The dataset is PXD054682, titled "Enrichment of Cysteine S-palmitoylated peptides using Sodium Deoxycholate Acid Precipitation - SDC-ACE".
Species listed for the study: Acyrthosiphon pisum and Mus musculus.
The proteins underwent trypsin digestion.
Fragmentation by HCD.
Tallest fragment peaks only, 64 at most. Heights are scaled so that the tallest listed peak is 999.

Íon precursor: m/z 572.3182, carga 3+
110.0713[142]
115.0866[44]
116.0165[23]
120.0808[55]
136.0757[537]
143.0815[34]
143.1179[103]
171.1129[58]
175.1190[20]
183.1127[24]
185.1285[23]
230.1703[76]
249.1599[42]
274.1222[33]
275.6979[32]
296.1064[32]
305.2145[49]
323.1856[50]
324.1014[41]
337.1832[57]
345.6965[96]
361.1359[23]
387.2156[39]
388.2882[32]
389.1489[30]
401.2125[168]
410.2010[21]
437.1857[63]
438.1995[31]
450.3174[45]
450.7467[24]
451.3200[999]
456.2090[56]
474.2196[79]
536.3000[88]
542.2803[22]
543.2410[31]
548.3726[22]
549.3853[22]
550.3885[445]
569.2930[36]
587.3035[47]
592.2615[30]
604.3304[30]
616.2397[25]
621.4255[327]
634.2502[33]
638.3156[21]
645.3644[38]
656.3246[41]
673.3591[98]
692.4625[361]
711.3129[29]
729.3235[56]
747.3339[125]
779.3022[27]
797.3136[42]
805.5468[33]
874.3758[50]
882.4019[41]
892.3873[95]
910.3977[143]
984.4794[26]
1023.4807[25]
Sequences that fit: {"LGSTDLC[+57.0215]YIAAVK[+304.2071]": 0.99}
Mods: carbamidomethylation on C7 and a TMTpro tag on K13; Theoretical neutral mass: 1713.9296 Da; Error: +1.8 ppm; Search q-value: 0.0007
Interpreted peaks: y1 at 451.3200 | y2 at 550.3885 | y2++ at 275.6979 | y3 at 621.4255 | y4 at 692.4625 | y5 at 805.5468 | b2 at 171.1129 | b5 at 474.2196 | b6 at 587.3035 | b7 at 747.3339 | b8 at 910.3977 | b9 at 1023.4807 | b5-H2O at 456.2090 | b6-H2O at 569.2930 | b7-H2O at 729.3235 | b8-H2O at 892.3873 | a2 at 143.1179 | a8 at 882.4019 | internal AA-CO at 115.0866 | internal AA at 143.0815 | internal IA at 185.1285 | internal LC[+57.0215] at 274.1222 | internal C[+57.0215]Y-CO at 296.1064 | internal C[+57.0215]Y at 324.1014 | internal GSTD at 361.1359 | internal DLC[+57.0215] at 389.1489 | internal LC[+57.0215]Y at 437.1857 | immonium Y at 136.0757 | intact tag at 305.2145